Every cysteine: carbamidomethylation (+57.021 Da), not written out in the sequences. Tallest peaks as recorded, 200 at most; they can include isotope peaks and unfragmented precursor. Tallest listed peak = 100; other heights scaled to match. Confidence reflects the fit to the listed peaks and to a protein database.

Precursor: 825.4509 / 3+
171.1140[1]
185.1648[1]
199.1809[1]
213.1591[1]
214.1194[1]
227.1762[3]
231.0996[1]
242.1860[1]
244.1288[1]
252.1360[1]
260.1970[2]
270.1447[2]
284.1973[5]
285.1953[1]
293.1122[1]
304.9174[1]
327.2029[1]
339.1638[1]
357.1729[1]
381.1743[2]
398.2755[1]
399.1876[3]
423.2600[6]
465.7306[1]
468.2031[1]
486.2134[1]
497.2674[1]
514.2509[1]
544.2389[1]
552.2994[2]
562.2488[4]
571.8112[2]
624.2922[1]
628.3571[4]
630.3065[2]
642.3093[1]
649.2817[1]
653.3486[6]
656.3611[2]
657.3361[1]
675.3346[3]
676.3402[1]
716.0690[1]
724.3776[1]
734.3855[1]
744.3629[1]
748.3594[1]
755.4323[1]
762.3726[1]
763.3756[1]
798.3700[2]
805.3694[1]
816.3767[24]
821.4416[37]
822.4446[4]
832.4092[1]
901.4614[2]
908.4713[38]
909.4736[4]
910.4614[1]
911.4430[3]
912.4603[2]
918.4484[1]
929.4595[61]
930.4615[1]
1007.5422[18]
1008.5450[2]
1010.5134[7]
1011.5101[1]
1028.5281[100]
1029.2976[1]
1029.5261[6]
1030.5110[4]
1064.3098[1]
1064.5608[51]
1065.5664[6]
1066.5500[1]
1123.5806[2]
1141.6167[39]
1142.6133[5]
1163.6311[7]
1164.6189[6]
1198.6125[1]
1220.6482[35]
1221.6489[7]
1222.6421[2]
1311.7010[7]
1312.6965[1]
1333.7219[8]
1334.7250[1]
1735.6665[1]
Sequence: DGTKLDADIVILGVGVSPATEYLK - 0.99
Molecular formula: C111H184N26O37 | Calculated monoisotopic mass: 2473.3316 Da | Matched intensity: 92% | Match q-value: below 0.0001 | From protein: Rieske domain-containing protein (SMACR_09295, A0A8S9A1D5) | Taxon: Sordaria macrospora | Measured neutral mass: 2473.331 Da | Residues whose order the peaks leave open: D1-D6, A7-D8
Marked peaks: y(2) +LK (260.1970), y(3) +Y (423.2600), y(4) +E (552.2994), y(5) +T (653.3486), y(6) +A (724.3776), y(7) +P (821.4416), y(8) +S (908.4713), y(9) +V (1007.5422), y(10) +G (1064.5608), y(11) +V (1163.6311), y(12) +G (1220.6482), y(13) +L (1333.7219), b(6) (630.3065), b(8) +AD (816.3767), b(9) +I (929.4595), b(10) +V (1028.5281), b(11) +I (1141.6167), b(13) +LG (1311.7010), b(13)(2+) (656.3611), b(23)(2+) (1164.6189), y(2)-18 (242.1860), b(5)-18 (497.2674), b(8)-18 (798.3700), b(9)-18 (911.4430), b(10)-18 (1010.5134), a(9) (901.4614), int. LG (171.1140), int. IV-28 (185.1648), int. IL-28 (199.1809), int. IV (213.1591), int. GVG (214.1194), int. IL (227.1762), int. TE (231.0996), int. GVS (244.1288), int. PAT-18 (252.1360), int. PAT (270.1447), int. ILG (284.1973), int. EY (293.1122), int. LGVG (327.2029), int. PATE (399.1876), int. PATEY (562.2488), int. PATEYL (675.3346), int. PATEYL M+1 (676.3402), y(7) M+1 (822.4446), y(8) M+1 (909.4736), b(9) M+1 (930.4615), y(9) M+1 (1008.5450), b(10)-18 M+1 (1011.5101), b(10) M+1 (1029.5261), y(10) M+1 (1065.5664), b(11) M+1 (1142.6133), y(12) M+1 (1221.6489), y(12) M+2 (1222.6421), b(13) M+1 (1312.6965), y(13) M+1 (1334.7250)

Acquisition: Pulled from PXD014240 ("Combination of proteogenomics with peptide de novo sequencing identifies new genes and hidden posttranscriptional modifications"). Species sampled: Sordaria macrospora. Protein cleavage by trypsin.